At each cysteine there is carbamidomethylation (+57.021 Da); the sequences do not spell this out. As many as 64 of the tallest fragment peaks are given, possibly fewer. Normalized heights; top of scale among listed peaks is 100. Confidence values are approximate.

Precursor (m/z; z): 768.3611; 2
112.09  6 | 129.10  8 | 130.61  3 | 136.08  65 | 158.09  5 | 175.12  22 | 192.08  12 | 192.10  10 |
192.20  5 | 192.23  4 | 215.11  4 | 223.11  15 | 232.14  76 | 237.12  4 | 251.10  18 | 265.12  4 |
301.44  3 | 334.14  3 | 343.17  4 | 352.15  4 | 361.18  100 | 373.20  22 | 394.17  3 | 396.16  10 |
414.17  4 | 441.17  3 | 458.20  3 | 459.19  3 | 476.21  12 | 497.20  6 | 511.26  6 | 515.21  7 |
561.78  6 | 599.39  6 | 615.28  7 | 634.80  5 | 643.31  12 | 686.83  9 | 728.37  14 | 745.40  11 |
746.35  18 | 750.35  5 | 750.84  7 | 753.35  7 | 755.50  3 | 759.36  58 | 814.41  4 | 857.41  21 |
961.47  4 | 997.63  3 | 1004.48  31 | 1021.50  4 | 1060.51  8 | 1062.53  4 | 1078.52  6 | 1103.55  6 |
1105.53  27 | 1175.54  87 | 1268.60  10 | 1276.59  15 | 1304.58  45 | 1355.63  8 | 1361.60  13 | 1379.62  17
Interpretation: YSYTFELRDEGR
How sure: 99%
Mods: none
Formula: C68H98N18O23
Monoisotopic mass: 1534.7052 Da
Share of listed intensity explained: 85%
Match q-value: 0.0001
Precursor neutral mass: 1534.708 Da
Residues the ladder does not order: F5-E6, L7-R8
Matched peaks:
112.09  6 (immonium R-NH3) | 129.10  8 (?) | 130.61  3 (?) | 136.08  65 (immonium Y) | 158.09  5 (y_1-NH3) | 175.12  22 (y_1) | 192.08  12 (?) | 192.10  10 (?) |
192.20  5 (?) | 192.23  4 (?) | 215.11  4 (y_2-NH3) | 223.11  15 (a_2) | 232.14  76 (y_2) | 237.12  4 (int. YT-CO) | 251.10  18 (b_2) | 265.12  4 (int. YT) |
301.44  3 (?) | 334.14  3 (int. SYT-H2O) | 343.17  4 (y_3-H2O) | 352.15  4 (int. SYT) | 361.18  100 (y_3) | 373.20  22 (y_6(2+)) | 394.17  3 (?) | 396.16  10 (b_3-H2O) |
414.17  4 (b_3) | 441.17  3 (?) | 458.20  3 (y_4-H2O) | 459.19  3 (y_4-NH3) | 476.21  12 (y_4) | 497.20  6 (b_4-H2O) | 511.26  6 (y_8(2+)) | 515.21  7 (b_4) |
561.78  6 (y_9(2+)) | 599.39  6 (?) | 615.28  7 (y_5-NH3) | 634.80  5 (y_10-NH3(2+)) | 643.31  12 (y_10(2+)) | 686.83  9 (y_11(2+)) | 728.37  14 (y_6-NH3) | 745.40  11 (y_6) |
746.35  18 (?) | 750.35  5 (?) | 750.84  7 (?) | 753.35  7 (?) | 755.50  3 (?) | 759.36  58 (parent-H2O(2+)) | 814.41  4 (?) | 857.41  21 (y_7-NH3) |
961.47  4 (?) | 997.63  3 (?) | 1004.48  31 (y_8-NH3) | 1021.50  4 (y_8) | 1060.51  8 (b_8) | 1062.53  4 (?) | 1078.52  6 (?) | 1103.55  6 (?) |
1105.53  27 (y_9-NH3) | 1175.54  87 (b_9) | 1268.60  10 (y_10-NH3) | 1276.59  15 (a_10) | 1304.58  45 (b_10) | 1355.63  8 (y_11-NH3) | 1361.60  13 (b_11) | 1379.62  17 (?)

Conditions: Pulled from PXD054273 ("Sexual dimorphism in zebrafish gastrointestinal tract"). Species of origin: Danio rerio. Sample details: material: gastrointestinal tract. Protease used: trypsin. Acquired on Q Exactive HF with HCD.